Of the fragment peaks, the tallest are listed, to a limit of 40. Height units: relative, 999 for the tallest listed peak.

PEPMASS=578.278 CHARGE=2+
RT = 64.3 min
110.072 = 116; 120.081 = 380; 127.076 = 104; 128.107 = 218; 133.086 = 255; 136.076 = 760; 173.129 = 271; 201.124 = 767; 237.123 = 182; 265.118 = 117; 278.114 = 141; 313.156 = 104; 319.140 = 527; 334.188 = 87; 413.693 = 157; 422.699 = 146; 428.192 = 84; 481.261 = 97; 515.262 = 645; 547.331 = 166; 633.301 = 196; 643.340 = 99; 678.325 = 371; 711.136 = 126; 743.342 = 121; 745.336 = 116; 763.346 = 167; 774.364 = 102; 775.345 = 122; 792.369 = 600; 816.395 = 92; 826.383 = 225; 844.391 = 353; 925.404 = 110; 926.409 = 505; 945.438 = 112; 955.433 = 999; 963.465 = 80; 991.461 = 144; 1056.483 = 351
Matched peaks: y2 +HY (319.140) | y4 +PV (515.262) | y5 +Y (678.325) | y6 +N (792.369) | y7 +Y (955.433) | y8 +T (1056.483) | b2 +VT (201.124) | y6-17 (775.345) | a2 (173.129) | int. TY-28 (237.123) | int. TY (265.118) | int. YN (278.114) | int. PVH (334.188) | imm H (110.072) | imm Y (136.076)
Ranked matches:
1. VTYNYPVHY (confidence 99%)
Mods: none; Chemical formula: C56H74N12O15; Monoisotopic mass: 1154.5397 Da; Matched intensity: 59%; Backbone bonds with an ion: 6 of 8; Source protein: Cell cycle control protein 50A (TMEM30A, Q9NV96); Position in protein: 295-303; Taxon: Homo sapiens; Order not fixed by the main ion series: P6-V7, H8-Y9

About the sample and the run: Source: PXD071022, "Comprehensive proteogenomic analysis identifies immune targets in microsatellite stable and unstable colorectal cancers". Organism of origin: Homo sapiens. Sample details: material: primary tumor tissue (colon); clinical group: colorectal adenocarcinoma; extract: HLA class I peptides (W6/32 immunoprecipitation). Protease digestion: not performed. Tandem mass spectra were obtained on Orbitrap Ascend.